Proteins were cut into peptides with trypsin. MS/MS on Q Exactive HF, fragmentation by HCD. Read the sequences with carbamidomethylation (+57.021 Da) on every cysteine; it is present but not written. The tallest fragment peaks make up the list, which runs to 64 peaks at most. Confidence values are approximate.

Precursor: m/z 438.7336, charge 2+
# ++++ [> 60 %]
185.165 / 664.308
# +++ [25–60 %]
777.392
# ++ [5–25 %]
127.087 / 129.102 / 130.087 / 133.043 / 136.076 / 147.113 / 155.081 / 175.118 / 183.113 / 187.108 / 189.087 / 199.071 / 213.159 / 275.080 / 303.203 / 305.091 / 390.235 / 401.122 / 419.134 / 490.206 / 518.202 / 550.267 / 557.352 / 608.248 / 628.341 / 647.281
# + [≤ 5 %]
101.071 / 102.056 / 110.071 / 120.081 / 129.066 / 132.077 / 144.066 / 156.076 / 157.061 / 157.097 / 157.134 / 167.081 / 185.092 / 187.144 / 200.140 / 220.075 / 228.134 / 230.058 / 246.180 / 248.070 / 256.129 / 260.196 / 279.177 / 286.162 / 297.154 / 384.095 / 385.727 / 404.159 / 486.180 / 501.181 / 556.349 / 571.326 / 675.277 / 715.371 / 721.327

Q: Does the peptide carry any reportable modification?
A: None to report.

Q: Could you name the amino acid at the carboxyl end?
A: Lysine (K)

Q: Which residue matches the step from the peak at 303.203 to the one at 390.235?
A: Here the gap is 87.032, a match for serine (S) with its residue mass of 87.032.

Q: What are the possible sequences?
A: VLNCSGVK
Match probability: 0.99

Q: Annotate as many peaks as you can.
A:
ion	m/z
y_1-H2O	129.102
y_1-NH3	130.087
Imm-C(cam)	133.043
y_1	147.113
int(GV)	157.097
a_2	185.165
y_4-NH3++	187.108
int(LN-CO)	200.140
b_2	213.159
int(CS-CO)	220.075
int(LN)	228.134
int(CS-H2O)	230.058
y_2	246.180
int(CS)	248.070
int(NC)	275.080
y_3	303.203
int(CSG)	305.091
y_4	390.235
int(CSGV)	404.159
int(NCSG)	419.134
y_5	550.267
y_6-NH3	647.281
y_6	664.308
y_7	777.392